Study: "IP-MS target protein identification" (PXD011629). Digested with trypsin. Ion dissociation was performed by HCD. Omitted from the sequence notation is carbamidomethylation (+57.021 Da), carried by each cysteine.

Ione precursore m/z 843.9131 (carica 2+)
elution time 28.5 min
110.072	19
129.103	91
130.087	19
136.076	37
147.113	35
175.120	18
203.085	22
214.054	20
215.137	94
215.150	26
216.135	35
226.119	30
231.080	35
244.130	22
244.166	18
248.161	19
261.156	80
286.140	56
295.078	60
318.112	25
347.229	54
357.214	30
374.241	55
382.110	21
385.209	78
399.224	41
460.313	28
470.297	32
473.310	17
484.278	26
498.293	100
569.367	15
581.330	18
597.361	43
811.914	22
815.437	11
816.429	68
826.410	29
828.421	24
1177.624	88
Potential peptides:
- M(ox)M(ox)SKPQTSGAYVLNK: 99%
Molecular formula: C71H119N19O24S2
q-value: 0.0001
Protein's organism: Homo sapiens
Measured neutral mass: 1685.812 Da
Stretches of unproven order: P5-Y11
Peaks accounted for:
110.072	19 <?>
129.103	91 <y1-H2O>
130.087	19 <y1-NH3>
136.076	37 <imm. Y>
147.113	35 <y1>
175.120	18 <?>
203.085	22 <?>
214.054	20 <?>
215.137	94 <?>
215.150	26 <?>
216.135	35 <?>
226.119	30 <?>
231.080	35 <b2-CH4SO>
244.130	22 <y2-NH3>
244.166	18 <?>
248.161	19 <?>
261.156	80 <y2>
286.140	56 <?>
295.078	60 <b2>
318.112	25 <b3-CH4SO>
347.229	54 <?>
357.214	30 <y3-NH3>
374.241	55 <y3>
382.110	21 <b3>
385.209	78 <?>
399.224	41 <?>
460.313	28 <?>
470.297	32 <?>
473.310	17 <y4>
484.278	26 <?>
498.293	100 <?>
569.367	15 <?>
581.330	18 <?>
597.361	43 <?>
811.914	22 <precursor-CH4SO++>
815.437	11 <?>
816.429	68 <?>
826.410	29 <?>
828.421	24 <?>
1177.624	88 <y11>